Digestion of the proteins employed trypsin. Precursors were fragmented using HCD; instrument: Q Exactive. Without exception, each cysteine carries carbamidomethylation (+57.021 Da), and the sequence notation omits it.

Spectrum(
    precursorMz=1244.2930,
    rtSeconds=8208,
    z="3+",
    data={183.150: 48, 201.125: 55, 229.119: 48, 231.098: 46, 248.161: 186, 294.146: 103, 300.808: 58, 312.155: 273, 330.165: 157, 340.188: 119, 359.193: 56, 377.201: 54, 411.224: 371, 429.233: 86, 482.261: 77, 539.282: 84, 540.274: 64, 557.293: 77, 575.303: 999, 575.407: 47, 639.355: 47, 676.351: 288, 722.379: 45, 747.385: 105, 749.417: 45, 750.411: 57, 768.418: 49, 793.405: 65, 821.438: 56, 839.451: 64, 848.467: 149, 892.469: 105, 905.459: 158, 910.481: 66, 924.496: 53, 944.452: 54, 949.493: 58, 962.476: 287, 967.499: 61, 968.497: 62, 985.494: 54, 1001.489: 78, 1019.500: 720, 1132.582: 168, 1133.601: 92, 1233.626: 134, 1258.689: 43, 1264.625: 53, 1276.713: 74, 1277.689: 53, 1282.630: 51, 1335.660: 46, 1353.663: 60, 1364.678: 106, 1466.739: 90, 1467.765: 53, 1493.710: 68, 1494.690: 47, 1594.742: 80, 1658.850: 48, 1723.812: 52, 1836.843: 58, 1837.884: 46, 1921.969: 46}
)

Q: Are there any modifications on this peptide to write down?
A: No modification to report.

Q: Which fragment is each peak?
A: 201.125 is a2, 229.119 is b2, 231.098 is internal-ET, 248.161 is y2, 312.155 is b3-H2O, 330.165 is b3, 340.188 is internal-PLE, 359.193 is y3-H2O, 377.201 is y3, 411.224 is b4-H2O, 429.233 is b4, 482.261 is internal-PLEAA, 539.282 is internal-PLEAAG, 557.293 is y5-H2O, 575.303 is y5, 676.351 is y6, 747.385 is y7, 750.411 is b7-H2O, 768.418 is b7, 821.438 is b8-H2O, 839.451 is b8, 892.469 is b9-H2O, 905.459 is y9, 910.481 is b9, 944.452 is y10-H2O, 949.493 is b10-H2O, 962.476 is y10, 967.499 is b10, 968.497 is b10 M+1, 1001.489 is y11-H2O, 1019.500 is y11, 1132.582 is y12, 1233.626 is y13, 1258.689 is b13-H2O, 1276.713 is b13, 1364.678 is y14, 1493.710 is y15, 1594.742 is y16, 1723.812 is y17

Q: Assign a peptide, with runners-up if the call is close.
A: EVTVPLEAAGPLVSDMTAILETEMTLGGGTATPTETK [99%]

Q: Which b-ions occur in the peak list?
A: b2, b3, b4, b7, b8, b9, b10 and b13.

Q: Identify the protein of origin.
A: Microtubule-associated protein 4 (Map4, Q5M7W5), residues 434 to 470.

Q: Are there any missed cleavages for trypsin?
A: Zero.

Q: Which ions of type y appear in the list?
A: y2, y3, y5, y6, y7, y9, y10, y11, y12, y13, y14, y15, y16 and y17.